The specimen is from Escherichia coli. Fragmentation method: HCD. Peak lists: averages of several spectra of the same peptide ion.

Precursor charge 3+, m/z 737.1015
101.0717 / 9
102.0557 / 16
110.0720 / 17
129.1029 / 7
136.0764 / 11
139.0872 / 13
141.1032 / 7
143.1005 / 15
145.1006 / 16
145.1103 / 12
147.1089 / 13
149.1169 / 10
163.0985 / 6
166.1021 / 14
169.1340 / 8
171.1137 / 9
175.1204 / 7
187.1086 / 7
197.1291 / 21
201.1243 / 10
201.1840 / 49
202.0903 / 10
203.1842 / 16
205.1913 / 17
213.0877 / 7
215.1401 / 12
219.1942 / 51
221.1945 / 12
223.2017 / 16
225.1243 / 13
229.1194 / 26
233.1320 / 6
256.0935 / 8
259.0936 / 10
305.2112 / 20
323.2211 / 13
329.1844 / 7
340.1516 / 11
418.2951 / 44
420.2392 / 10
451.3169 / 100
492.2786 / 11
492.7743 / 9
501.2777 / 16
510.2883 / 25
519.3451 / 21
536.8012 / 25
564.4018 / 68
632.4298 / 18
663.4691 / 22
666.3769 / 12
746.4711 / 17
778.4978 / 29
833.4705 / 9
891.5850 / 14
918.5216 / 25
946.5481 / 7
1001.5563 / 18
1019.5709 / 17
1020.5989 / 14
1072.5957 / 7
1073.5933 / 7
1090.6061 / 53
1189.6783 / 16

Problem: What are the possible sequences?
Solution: (itraq8)-LTLNGDTAVELDVLK(itraq8)
Confidence: very strong, 99%

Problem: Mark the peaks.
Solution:
102.0557	imm. E
171.1137	internal AV
197.1291	internal TL-H2O
201.1243	internal VE-CO
215.1401	internal TL
229.1194	internal VE
305.2112	intact tag
329.1844	internal TLN
418.2951	b1
451.3169	y1
519.3451	b2
564.4018	y2
632.4298	b3
663.4691	y3
746.4711	b4
778.4978	y4
891.5850	y5
918.5216	b6
1001.5563	b7-H2O
1019.5709	b7
1072.5957	b8-H2O
1073.5933	b8-NH3
1090.6061	b8
1189.6783	b9

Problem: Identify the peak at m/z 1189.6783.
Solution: It is b9 at m/z 1189.6783: the first 9 residues (LTLNGDTAV), charge 1+.